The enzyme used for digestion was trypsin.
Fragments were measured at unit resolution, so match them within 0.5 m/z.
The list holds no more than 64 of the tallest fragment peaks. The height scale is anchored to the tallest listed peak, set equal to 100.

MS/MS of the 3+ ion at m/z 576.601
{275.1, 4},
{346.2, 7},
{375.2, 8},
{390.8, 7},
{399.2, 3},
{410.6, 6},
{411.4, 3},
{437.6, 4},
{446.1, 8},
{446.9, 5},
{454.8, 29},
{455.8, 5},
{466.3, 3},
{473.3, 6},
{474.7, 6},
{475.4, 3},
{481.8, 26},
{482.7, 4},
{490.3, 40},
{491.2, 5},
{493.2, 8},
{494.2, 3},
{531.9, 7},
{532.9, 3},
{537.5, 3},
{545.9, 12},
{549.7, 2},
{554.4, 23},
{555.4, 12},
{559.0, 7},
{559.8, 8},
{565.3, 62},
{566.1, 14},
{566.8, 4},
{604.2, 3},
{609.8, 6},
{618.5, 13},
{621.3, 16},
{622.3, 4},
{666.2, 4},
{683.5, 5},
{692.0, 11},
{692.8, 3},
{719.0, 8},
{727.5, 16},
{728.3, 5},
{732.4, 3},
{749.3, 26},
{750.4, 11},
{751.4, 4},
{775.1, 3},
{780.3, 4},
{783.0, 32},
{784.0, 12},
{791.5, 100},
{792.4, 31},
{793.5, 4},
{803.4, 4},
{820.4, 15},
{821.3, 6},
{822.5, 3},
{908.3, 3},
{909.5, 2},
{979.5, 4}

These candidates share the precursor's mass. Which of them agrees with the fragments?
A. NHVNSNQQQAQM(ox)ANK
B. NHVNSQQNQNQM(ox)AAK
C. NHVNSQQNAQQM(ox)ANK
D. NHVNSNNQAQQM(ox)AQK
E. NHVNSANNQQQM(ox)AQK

D, NHVNSNNQAQQM(ox)AQK.

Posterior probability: 0.99
Peak identities:
mz,ion
275.1,y2
346.2,y3
375.2,y6++
390.8,b7++
410.6,y7++
446.1,b8-NH3++ or b8-H2O++
454.8,b8++
490.3,b9++
493.2,y4
494.2,y4 isotope
531.9,y9++
554.4,b10++
618.5,b11++
621.3,y5
622.3,y5 isotope
666.2,b6
692.0,b12++
727.5,b13++
749.3,y6
750.4,y6 isotope
780.3,b7
791.5,b14++
820.4,y7
821.3,y7 isotope
908.3,b8
979.5,b9